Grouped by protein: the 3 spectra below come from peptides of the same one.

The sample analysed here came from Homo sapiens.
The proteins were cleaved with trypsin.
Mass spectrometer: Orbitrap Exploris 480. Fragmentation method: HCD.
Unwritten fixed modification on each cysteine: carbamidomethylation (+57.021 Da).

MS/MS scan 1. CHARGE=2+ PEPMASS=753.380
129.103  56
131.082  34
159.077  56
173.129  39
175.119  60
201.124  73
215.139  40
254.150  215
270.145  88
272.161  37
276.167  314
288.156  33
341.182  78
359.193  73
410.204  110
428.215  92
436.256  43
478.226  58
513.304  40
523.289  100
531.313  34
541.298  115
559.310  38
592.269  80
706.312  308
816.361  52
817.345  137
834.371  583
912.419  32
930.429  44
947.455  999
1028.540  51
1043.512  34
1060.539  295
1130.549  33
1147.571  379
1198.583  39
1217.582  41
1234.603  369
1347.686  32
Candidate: GTLSSIIQNNSDTR [secure, 99%]
Fragment matches: y1+ 175.119; y2+ 276.167; y4+ 478.226; y5+ 592.269; y6+ 706.312; y7+ 834.371; y8+ 947.455; y9+ 1060.539; y10+ 1147.571; y11+ 1234.603; y12+ 1347.686; b2+ 159.077; b3+ 272.161; b4+ 359.193; b6+ 559.310; b10+ 1028.540; y7-H2O+ 816.361; y7-NH3+ 817.345; y8-NH3+ 930.429; y9-NH3+ 1043.512; y10-NH3+ 1130.549; y11-NH3+ 1217.582; b3-H2O+ 254.150; b4-H2O+ 341.182; b5-H2O+ 428.215; b6-H2O+ 541.298; a2+ 131.082; a6+ 531.313; LS-CO internal 173.129; LS internal 201.124; TL internal 215.139; LSS-H2O internal 270.145; LSS internal 288.156

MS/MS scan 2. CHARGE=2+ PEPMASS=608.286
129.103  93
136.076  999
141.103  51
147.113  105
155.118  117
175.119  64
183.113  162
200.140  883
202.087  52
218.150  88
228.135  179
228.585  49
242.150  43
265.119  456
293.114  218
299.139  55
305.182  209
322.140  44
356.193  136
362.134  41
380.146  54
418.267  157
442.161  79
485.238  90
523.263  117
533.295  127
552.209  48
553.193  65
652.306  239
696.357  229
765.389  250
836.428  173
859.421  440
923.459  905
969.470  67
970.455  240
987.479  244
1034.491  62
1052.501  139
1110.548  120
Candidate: YESALENFSR [secure, 99%]
Fragment matches: y1+ 175.119; y4+ 523.263; y5+ 652.306; y6+ 765.389; y7+ 836.428; y8+ 923.459; y9+ 1052.501; b2+ 293.114; b3+ 380.146; y9-H2O+ 1034.491; b3-H2O+ 362.134; a2+ 265.119; Y immonium 136.076

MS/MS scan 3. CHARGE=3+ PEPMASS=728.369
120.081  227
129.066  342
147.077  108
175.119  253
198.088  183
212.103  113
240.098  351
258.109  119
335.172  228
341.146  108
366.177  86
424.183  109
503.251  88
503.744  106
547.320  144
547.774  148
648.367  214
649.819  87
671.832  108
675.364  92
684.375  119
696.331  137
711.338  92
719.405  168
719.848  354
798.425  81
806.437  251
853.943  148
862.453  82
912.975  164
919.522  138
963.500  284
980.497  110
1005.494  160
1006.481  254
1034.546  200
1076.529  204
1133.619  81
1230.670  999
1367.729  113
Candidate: EQTTQDIHPVDLSATSVSVR [secure, 99%]
Fragment matches: y1+ 175.119; y5+ 547.320; y6+ 648.367; y7+ 719.405; y8+ 806.437; y9+ 919.522; y10+ 1034.546; y11+ 1133.619; y12+ 1230.670; y13+ 1367.729; y15++ 798.425; y16++ 862.453; y17++ 912.975; y18++ 963.500; b2+ 258.109; y13-H2O++ 675.364; y16-NH3++ 853.943; b2-H2O+ 240.098; b3-H2O+ 341.146; DIH internal 366.177

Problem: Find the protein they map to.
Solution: Centrosomal protein of 192 kDa (CEP192, Q8TEP8).